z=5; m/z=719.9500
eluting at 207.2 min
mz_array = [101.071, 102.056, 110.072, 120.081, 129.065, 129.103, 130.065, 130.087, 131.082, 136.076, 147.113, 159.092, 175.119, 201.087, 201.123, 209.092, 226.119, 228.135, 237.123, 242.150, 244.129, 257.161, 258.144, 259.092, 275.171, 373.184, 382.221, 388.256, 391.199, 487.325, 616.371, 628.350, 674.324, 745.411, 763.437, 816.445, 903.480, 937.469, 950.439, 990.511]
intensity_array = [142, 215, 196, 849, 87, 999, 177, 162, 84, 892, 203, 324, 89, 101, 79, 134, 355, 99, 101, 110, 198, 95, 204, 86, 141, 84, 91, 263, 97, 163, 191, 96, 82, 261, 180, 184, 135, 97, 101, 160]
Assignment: DKFESSFSHKPSLFN[Deamidated]KFWQTYSSAEEVLQK, probability 45% or DKFESSFSHKPSLFNKFWQ[Deamidated]TYSSAEEVLQK, probability 25% or DKFESSFSHKPSLFNKFWQTYSSAEEVLQK with an M+1 precursor, probability 15%
Protein: Ubiquitin-like modifier-activating enzyme 6 (UBA6, A0AVT1); Protein positions: 643-672; Taxon: Homo sapiens; Precursor neutral mass: 3594.714 Da
Assignments, assuming the first:
147.113	y1
275.171	y2
388.256	y3
487.325	y4
616.371	y5
745.411	y6
816.445	y7
903.480	y8
990.511	y9
244.129	b2
391.199	b3
129.103	y1-H2O
130.087	y1-NH3
257.161	y2-H2O
258.144	y2-NH3
226.119	b2-H2O
373.184	b3-H2O
201.087	internal AE
201.123	internal SL
242.150	internal LQ
259.092	internal EE
101.071	immonium Q
102.056	immonium E
110.072	immonium H
120.081	immonium F
136.076	immonium Y
159.092	immonium W

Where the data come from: This sample is of Homo sapiens origin. The protease here was trypsin. Fragmented using HCD.